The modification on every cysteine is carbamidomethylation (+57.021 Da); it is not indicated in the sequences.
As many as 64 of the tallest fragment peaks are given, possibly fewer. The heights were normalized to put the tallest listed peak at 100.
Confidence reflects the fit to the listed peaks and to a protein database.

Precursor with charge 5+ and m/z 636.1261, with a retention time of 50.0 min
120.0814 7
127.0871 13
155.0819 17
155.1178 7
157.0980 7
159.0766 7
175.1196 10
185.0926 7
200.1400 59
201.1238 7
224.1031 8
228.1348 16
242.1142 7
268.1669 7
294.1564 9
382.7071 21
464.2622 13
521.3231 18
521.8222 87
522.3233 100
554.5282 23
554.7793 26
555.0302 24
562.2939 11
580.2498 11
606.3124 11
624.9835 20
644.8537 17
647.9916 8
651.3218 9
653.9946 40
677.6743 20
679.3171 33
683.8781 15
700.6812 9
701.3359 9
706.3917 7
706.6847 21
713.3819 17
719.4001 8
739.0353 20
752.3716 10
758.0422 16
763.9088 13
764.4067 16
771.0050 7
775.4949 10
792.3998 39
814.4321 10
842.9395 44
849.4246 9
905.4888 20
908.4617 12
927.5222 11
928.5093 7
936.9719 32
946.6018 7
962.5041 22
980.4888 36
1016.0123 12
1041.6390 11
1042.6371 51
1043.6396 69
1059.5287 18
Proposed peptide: GDNVGHVIIGPSASGMGTTHWNQMLATLRR
Assignment confidence: near certain, 99%
Mods: none
Elemental formula: C135H218N44O41S2
Calculated monoisotopic mass: 3175.5768 Da
Precursor error: +5.5 ppm
Backbone bonds with an ion: 16 of 29
Protein: Synaptotagmin-12 (SYT12, Q8IV01)
Residues: 381-410
Taxon: Homo sapiens
Marked peaks:
y14^2 842.9395
y17^3 653.9946
b8 792.3998
y17^2 980.4888
b7 679.3171
y16^2 936.9719
b10 962.5041
y19^3 706.6847
y16^3 624.9835
y20^3 739.0353
y18^3 677.6743
b9 905.4888
y19^2 1059.5287
y11^2 713.3819
y10^2 644.8537
y21^3 758.0422
a8 764.4067
y12^2 763.9088
y18^2 1016.0123
y15^2 908.4617
b6 580.2498
y14^3 562.2939
y1 175.1196
y13^2 814.4321
a7 651.3218
internal VGH 294.1564
internal GPS-H2O 224.1031
internal GPS 242.1142
internal IGP 268.1669

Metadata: Sample organism: Homo sapiens. Proteolysis was carried out with trypsin. Which fragmentation method? HCD.